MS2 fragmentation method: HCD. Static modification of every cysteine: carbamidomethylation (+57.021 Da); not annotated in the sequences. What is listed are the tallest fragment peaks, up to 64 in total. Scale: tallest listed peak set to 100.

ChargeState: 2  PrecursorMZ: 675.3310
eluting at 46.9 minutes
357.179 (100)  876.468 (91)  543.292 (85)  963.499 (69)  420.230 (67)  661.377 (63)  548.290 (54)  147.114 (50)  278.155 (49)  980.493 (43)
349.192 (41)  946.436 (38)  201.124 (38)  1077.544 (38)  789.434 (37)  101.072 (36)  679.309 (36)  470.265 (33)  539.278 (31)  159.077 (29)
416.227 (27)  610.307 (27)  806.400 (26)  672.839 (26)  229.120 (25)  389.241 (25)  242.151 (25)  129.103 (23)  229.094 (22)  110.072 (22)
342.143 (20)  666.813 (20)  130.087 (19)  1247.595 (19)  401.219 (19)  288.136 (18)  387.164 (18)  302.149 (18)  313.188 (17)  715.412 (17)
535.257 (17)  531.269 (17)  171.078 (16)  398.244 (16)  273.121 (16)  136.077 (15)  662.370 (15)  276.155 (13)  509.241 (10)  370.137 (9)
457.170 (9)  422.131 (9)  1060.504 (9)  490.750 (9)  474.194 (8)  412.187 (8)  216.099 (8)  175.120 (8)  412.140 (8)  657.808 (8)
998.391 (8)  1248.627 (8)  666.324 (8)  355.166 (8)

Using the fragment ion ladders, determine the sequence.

Precursor record: m/z 675.3310 | charge 2+ | neutral mass 1348.647 Da.

y series | from C-terminus | start H2O + H+ (19.018):
y1 147.114: +128.096 = K
y2 278.155: +131.041 = M
y3 349.192: +71.037 = A
y4 420.230: +71.038 = A
y5 548.290: +128.060 = Q
y6 661.377: +113.087 = L/I
y7 789.434: +128.057 = Q
y8 876.468: +87.034 = S
y9 963.499: +87.031 = S
y10 1077.544: +114.045 = N
The last y ion falls 272.11 short of MH+, which corresponds to a gap that this step does not resolve

b ions read from the N-terminal end; the starting point is a proton (1.007):
b2 159.077: +158.070 = maybe A + S, or G + T; order not shown
b3 273.121: +114.044 = N
b4 387.164: +114.043 = N
b5 474.194: +87.030 = S

From these steps alone: <gap 158.070>NNSSQLQAAMK. I and L are not distinguished.

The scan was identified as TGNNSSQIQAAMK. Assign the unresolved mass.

TG weighs 158.069, for the gap of 158.070.
Calculated mass 1348.641 Da; observed 1348.647 Da.

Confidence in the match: 0.99
Marked peaks: 101.072 immonium Q; 129.103 y1-H2O; 130.087 y1-NH3; 147.114 y1; 159.077 b2; 216.099 internal-SQ; 229.094 internal-NN; 242.151 internal-QI; 273.121 b3; 278.155 y2; 313.188 internal-IQA; 349.192 y3; 370.137 b4-NH3; 387.164 b4; 420.230 y4; 457.170 b5-NH3; 474.194 b5; 531.269 y5-NH3; 539.278 y10^2; 548.290 y5; 661.377 y6; 666.324 prec-H2O^2; 666.813 prec-NH3^2; 789.434 y7; 876.468 y8; 963.499 y9; 1077.544 y10